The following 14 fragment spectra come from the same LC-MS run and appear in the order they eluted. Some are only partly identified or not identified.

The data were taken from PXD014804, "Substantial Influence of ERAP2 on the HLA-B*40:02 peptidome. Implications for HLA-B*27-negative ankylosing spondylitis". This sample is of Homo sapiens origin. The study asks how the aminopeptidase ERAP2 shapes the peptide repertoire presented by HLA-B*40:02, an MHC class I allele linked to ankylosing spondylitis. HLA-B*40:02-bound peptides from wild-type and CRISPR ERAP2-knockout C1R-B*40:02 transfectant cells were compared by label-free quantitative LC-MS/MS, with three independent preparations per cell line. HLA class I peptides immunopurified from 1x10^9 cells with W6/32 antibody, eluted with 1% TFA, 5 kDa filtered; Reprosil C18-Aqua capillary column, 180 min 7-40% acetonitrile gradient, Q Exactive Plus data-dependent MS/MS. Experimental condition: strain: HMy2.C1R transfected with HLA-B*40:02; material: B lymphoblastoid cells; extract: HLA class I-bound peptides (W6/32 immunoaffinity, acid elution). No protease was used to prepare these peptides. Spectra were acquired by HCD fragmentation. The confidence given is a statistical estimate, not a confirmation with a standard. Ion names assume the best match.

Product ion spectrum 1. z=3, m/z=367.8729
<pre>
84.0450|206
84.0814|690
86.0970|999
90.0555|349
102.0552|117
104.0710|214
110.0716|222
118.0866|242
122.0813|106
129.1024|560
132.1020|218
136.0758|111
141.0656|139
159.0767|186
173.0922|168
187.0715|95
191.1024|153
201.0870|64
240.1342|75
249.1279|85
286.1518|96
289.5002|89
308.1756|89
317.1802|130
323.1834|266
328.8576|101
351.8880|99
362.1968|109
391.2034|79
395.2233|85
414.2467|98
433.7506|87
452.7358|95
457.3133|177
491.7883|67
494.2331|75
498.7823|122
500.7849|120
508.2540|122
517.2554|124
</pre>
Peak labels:
* 86.0970 = immonium L/I
* 84.0814 = immonium K-NH3
* 90.0555 = y1
* 110.0716 = immonium H
* 84.0450 = immonium E-H2O
* 173.0922 = y2-H2O
* 191.1024 = y2
* 102.0552 = immonium E
* 362.1968 = prec-NH3 3+
* 391.2034 = b6-NH3 2+
* 240.1342 = b2-H2O
Match: KEFHKQITA [65%] / something else [35%]

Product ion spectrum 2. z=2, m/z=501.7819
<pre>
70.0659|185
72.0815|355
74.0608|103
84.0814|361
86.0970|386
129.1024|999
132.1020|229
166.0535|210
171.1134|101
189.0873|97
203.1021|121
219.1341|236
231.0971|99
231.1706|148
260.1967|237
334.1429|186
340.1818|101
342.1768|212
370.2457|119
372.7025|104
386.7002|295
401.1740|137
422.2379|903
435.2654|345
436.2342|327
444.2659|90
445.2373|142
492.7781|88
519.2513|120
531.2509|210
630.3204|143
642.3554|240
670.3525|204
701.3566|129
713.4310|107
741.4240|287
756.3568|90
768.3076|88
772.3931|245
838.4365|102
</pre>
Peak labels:
* 86.0970 = immonium L/I
* 84.0814 = immonium K-NH3
* 72.0815 = immonium V
* 436.2342 = b8 2+
* 386.7002 = b7 2+
* 772.3931 = b7
* 132.1020 = y1
* 342.1768 = b6-H2O 2+
* 231.1706 = y2
* 630.3204 = b5
* 401.1740 = b3
* 701.3566 = b6
* 370.2457 = int. KAAV
* 74.0608 = immonium T
* 492.7781 = prec-H2O 2+
Match: REDTKAAVL [90%]
Mass error: -1.3 ppm
From protein: ATP-dependent RNA helicase DDX54 (DDX54, Q8TDD1)

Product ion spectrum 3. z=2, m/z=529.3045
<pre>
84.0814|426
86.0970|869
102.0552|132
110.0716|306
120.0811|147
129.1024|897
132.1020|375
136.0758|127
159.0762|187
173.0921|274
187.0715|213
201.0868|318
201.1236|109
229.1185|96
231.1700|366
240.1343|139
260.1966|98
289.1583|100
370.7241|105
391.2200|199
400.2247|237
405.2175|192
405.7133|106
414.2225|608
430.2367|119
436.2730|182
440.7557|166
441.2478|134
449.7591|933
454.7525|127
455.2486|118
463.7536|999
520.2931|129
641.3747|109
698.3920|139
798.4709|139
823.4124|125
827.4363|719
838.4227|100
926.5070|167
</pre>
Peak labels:
* 463.7536 = b8 2+
* 86.0970 = immonium L/I
* 827.4363 = b7
* 414.2225 = b7 2+
* 84.0814 = immonium K-NH3
* 132.1020 = y1
* 231.1700 = y2
* 187.0715 = b2
* 405.2175 = b7-H2O 2+
* 159.0762 = a2
* 436.2730 = y7 2+
* 926.5070 = b8
* 698.3920 = b6
* 102.0552 = immonium E
* 520.2931 = prec-H2O 2+
* 454.7525 = b8-H2O 2+
* 201.1236 = int. EV-CO
* 405.7133 = b7-NH3 2+
* 229.1185 = int. EV
Match: GEKRNLEVL [80%] / something else [20%]

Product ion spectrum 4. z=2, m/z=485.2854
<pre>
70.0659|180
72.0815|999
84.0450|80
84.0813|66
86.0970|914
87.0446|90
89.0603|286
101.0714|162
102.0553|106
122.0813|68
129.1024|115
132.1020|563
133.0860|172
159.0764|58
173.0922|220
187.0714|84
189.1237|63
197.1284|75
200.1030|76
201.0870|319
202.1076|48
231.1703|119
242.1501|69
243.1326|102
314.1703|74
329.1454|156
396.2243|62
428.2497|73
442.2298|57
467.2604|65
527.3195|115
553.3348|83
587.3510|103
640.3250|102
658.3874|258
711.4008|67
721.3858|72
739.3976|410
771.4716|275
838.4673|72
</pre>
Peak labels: none
Match: no reliable match

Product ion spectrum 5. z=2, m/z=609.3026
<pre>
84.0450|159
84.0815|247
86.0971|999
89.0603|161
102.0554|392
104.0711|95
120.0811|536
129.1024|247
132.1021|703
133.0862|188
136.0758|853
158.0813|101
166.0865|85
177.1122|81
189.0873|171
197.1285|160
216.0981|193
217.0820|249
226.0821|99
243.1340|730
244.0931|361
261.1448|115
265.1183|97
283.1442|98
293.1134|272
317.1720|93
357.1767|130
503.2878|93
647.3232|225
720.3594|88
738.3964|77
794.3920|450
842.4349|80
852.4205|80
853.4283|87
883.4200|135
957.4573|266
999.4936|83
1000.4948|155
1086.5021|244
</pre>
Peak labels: none
Match: unassigned

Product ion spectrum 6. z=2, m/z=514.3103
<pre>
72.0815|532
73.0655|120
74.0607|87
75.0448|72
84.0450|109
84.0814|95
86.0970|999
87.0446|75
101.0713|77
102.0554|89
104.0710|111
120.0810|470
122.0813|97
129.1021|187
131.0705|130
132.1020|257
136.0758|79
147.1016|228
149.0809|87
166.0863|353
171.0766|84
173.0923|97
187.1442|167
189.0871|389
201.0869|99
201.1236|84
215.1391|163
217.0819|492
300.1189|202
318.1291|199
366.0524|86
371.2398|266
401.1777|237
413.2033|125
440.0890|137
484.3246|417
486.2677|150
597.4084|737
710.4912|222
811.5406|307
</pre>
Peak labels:
* 86.0970 = immonium L/I
* 597.4084 = y5
* 72.0815 = immonium V
* 217.0819 = b2
* 484.3246 = y4
* 189.0871 = a2
* 811.5406 = y7
* 371.2398 = y3
* 710.4912 = y6
* 300.1189 = b3-H2O
* 318.1291 = b3
* 187.1442 = int. TL-CO
* 215.1391 = int. TL
* 413.2033 = b4-H2O
* 84.0450 = immonium E-H2O
* 102.0554 = immonium E
* 74.0607 = immonium T
Match: SETLIIPRV [95%]
Mass error: -1.3 ppm
From protein: Nesprin-2 (SYNE2, Q8WXH0)

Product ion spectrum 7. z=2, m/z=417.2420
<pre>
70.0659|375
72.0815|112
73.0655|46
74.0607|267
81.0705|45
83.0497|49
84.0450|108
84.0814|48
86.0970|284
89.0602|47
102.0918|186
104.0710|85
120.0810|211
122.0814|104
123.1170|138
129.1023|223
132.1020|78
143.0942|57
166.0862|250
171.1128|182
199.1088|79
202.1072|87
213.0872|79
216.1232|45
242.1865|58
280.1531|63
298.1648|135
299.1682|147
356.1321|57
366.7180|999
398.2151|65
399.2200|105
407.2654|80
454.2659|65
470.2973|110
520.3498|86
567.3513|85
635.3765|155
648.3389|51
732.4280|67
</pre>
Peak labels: none
Match: no confident match

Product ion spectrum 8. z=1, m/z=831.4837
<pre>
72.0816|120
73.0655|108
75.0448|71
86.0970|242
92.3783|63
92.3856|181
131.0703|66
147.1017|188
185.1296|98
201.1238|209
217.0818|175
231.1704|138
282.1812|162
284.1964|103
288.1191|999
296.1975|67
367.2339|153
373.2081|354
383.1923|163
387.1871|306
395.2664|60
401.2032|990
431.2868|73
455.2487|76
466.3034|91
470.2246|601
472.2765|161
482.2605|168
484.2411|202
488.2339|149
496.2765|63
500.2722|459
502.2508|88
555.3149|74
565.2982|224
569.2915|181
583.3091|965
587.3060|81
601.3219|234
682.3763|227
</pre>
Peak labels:
* 288.1191 = b3
* 401.2032 = b4
* 583.3091 = b6-H2O
* 500.2722 = b5
* 373.2081 = a4
* 86.0970 = immonium L/I
* 601.3219 = b6
* 682.3763 = b7-H2O
* 201.1238 = int. VT
* 217.0818 = b2
* 482.2605 = b5-H2O
* 383.1923 = b4-H2O
* 472.2765 = a5
* 231.1704 = y2
* 72.0816 = immonium V
* 284.1964 = int. AIV
* 185.1296 = int. AI
* 431.2868 = y4
Match: SEAIVTVI [90%]
Mass error: +1.8 ppm
From protein: Transmembrane protein 69 (TMEM69, Q5SWH9)

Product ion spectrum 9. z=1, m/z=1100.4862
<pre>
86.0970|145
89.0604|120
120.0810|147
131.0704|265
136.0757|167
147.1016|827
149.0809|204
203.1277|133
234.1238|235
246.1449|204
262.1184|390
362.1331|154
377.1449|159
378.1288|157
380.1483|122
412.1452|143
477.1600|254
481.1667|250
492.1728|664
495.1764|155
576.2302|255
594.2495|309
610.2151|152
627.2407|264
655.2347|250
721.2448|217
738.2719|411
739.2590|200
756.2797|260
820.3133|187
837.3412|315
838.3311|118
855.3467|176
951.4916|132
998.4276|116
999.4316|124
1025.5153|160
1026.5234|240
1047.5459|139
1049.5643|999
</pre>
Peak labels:
* 492.1728 = b4
* 738.2719 = b6-H2O
* 262.1184 = b2
* 837.3412 = b7-H2O
* 627.2407 = a5
* 756.2797 = b6
* 655.2347 = b5
* 234.1238 = a2
* 246.1449 = y2
* 739.2590 = b6-NH3
* 855.3467 = b7
* 136.0757 = immonium Y
* 377.1449 = b3
* 378.1288 = int. FDD
* 120.0810 = immonium F
* 86.0970 = immonium L/I
* 838.3311 = b7-NH3
Match: NFDDYTVNL [95%]
Mass error: -3.0 ppm
From protein: Glutamine--fructose-6-phosphate aminotransferase [isomerizing] 1 (GFPT1, Q06210)

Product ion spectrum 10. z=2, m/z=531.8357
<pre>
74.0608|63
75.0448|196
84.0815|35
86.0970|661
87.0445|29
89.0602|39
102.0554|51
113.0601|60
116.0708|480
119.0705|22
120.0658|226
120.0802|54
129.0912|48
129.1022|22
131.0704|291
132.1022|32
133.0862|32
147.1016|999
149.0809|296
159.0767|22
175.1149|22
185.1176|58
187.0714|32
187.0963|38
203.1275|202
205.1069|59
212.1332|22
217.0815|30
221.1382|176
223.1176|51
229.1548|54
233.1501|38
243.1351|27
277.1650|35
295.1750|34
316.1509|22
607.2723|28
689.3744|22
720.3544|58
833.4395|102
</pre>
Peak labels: none
Match: not identified

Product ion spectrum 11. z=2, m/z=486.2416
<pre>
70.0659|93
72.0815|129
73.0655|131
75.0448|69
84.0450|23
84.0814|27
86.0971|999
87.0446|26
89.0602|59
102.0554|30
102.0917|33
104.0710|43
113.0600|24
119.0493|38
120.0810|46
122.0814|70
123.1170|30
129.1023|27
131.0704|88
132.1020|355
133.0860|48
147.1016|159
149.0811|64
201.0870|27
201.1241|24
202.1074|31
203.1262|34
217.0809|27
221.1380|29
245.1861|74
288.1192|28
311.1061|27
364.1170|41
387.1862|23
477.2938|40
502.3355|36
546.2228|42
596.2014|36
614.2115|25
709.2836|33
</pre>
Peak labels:
* 86.0971 = immonium L/I
* 132.1020 = y1
* 245.1861 = y2
* 364.1170 = b3
* 596.2014 = b5-H2O
* 709.2836 = b6-H2O
* 102.0554 = immonium E
* 217.0809 = b2
* 311.1061 = int. M[+15.9949]Y
* 614.2115 = b5
* 201.1241 = int. SL
* 84.0450 = immonium E-H2O
Match: SEM[+15.9949]YSLLI [90%]
Mass error: +0.5 ppm

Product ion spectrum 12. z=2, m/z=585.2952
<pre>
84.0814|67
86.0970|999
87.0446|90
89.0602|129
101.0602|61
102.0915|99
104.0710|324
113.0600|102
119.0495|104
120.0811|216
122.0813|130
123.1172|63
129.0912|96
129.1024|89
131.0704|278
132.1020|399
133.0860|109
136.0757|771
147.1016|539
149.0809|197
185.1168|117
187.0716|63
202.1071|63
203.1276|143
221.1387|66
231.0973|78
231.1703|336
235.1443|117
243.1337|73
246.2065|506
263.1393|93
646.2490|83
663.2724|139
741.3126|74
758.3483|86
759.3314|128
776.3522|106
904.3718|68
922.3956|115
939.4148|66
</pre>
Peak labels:
* 86.0970 = immonium L/I
* 136.0757 = immonium Y
* 132.1020 = y1
* 231.1703 = y2
* 120.0811 = immonium F
* 663.2724 = b6
* 759.3314 = b7-NH3
* 235.1443 = int. YV-CO
* 922.3956 = b8-NH3
* 776.3522 = b7
* 263.1393 = int. YV
* 758.3483 = b7-H2O
* 646.2490 = b6-NH3
* 231.0973 = b2
* 939.4148 = b8
Match: TENGNFLYVL [95%]
Mass error: -0.5 ppm
From protein: BLOC-3 complex member HPS1 (HPS1, Q92902)

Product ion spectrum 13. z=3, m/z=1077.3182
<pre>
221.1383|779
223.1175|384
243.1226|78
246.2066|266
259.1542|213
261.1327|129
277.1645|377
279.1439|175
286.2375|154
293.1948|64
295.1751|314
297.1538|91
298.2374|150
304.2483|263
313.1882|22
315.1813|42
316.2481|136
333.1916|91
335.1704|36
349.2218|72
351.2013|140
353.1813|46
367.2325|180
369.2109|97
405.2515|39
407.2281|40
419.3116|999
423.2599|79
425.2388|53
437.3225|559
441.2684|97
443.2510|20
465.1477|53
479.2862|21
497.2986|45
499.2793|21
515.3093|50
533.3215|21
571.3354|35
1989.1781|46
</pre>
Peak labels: none
Match: no peptide assigned

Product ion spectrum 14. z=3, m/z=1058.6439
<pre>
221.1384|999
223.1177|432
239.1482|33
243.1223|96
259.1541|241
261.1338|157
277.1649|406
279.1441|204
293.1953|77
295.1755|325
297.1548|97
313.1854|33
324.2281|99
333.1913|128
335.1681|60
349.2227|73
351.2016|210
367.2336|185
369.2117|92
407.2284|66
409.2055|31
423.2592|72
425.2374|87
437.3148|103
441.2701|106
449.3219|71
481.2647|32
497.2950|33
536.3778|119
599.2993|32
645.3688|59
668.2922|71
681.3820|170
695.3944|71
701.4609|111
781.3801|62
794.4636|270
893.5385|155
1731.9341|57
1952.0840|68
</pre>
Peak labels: none
Match: unassigned